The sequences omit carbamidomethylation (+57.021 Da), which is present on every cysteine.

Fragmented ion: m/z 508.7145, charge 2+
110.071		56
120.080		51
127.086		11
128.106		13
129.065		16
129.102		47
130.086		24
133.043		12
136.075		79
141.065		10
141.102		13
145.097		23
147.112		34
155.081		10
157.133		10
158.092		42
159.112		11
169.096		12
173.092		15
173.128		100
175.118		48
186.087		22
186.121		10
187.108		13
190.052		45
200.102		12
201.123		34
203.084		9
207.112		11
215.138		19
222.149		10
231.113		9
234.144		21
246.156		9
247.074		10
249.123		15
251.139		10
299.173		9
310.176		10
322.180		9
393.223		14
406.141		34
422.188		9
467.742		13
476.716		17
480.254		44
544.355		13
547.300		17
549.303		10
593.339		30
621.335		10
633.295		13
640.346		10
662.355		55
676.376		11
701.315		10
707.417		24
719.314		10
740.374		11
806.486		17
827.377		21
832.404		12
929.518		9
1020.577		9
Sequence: (+42.01)-M(+15.99)MM(+15.99)MALSK (possible) or (+42.01)-M(+15.99)M(+15.99)MMALSK (unlikely) or (+42.01)-M(+15.99)MMM(+15.99)ALSK (unlikely)
The doubt is over which residue is modified.
Source protein: SWI/SNF-related matrix-associated actin-dependent regulator of chromatin subfamily B member 1 (SMARCB1, Q12824)
Protein positions: 1-8
Protein's organism: Homo sapiens
Interpreted peaks (best match): y1 (147.112) | y2 (234.144) | y5 (549.303) | y7 (827.377) | b1 (190.052) | y1-H2O (129.102) | y1-NH3 (130.086) | y4-NH3++ (201.123) | prec-CH4SO++ (476.716)

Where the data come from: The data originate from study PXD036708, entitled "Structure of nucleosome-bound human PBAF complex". Taxon: Homo sapiens. Sample conditions: strain: Expi293F; material: purified recombinant PBAF complex bound to acetylated nucleosome; treatment: DSS cross-linking with ADP-BeF3. Digestion: trypsin. Fragmentation by HCD; spectra measured on Q Exactive.